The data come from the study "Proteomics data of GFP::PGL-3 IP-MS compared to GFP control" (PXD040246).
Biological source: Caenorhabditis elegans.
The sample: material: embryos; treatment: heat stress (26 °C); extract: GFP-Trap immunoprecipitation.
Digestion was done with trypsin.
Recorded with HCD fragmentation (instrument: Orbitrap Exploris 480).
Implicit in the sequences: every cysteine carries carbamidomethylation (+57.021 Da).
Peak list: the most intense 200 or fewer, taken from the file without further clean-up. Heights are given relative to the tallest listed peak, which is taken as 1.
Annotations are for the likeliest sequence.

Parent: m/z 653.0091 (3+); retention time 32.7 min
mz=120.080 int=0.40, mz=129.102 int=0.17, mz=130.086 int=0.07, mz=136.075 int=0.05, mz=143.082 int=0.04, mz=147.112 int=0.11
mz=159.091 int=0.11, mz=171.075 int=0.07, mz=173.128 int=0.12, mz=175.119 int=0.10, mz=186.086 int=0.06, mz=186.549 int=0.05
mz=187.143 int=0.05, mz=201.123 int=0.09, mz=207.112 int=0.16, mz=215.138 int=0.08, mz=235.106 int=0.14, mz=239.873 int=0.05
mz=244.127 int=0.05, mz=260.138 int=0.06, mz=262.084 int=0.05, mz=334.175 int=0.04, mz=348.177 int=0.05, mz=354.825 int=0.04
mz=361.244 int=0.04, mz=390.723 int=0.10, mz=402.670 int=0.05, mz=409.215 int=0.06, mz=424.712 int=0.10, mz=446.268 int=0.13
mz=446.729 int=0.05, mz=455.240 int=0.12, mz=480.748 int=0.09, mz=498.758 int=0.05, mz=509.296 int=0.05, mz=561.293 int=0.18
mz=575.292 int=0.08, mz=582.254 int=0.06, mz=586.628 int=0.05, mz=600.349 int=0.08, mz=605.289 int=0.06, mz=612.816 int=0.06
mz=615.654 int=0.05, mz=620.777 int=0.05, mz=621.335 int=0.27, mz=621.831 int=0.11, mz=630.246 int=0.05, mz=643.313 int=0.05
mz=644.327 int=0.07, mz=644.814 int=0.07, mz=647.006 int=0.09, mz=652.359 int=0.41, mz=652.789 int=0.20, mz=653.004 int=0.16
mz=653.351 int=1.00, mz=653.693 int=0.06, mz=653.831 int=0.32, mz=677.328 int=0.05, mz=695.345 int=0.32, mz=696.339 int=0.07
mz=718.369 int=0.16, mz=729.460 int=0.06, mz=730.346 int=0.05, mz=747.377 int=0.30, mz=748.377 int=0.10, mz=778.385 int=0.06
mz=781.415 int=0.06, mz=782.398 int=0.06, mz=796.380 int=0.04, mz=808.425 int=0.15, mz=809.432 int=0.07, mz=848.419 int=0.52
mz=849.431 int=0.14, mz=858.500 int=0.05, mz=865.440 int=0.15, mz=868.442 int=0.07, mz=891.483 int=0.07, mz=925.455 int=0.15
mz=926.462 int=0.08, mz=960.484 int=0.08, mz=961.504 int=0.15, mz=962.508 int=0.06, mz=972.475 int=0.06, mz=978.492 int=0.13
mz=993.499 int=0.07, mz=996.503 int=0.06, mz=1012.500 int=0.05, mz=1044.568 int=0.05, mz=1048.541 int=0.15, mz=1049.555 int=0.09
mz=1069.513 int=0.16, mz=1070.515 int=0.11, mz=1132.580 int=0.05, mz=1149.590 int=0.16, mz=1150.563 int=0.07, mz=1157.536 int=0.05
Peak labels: [(147.112, "y1 +K"), (446.268, "y4 +GNK"), (561.293, "y5 +D"), (747.377, "y6 +W"), (848.419, "y7 +T"), (424.712, "y7++"), (961.504, "y8 +L"), (1048.541, "y9 +S"), (1149.590, "y10 +T"), (575.292, "y10++"), (201.123, "b2 +LS"), (409.215, "b4 +AH"), (695.345, "b7 +TNA"), (348.177, "b7++"), (808.425, "b8 +I"), (455.240, "b9++ +T"), (996.503, "b10 +S"), (498.758, "b10++"), (129.102, "y1-H2O"), (130.086, "y1-NH3"), (730.346, "y6-NH3"), (1132.580, "y10-NH3"), (677.328, "b7-H2O"), (891.483, "b9-H2O"), (446.729, "b9-NH3++"), (978.492, "b10-H2O"), (173.128, "a2"), (647.006, "prec-H2O+++"), (653.004, "prec+++"), (186.086, "int NA"), (187.143, "int IT-CO"), (215.138, "int IT"), (159.091, "immonium W"), (748.377, "y6 M+1"), (809.432, "b8 M+1"), (962.508, "y8 M+1")]
Match: LSAHTNAITSLTWDGNKK [99%]
PTMs: none; Molecular formula: C85H137N25O28; Theoretical neutral mass: 1956.0065 Da; Organism: Caenorhabditis elegans; Order not fixed by the main ion series: L1-S2, A3-H4, T5-A7, G15-K17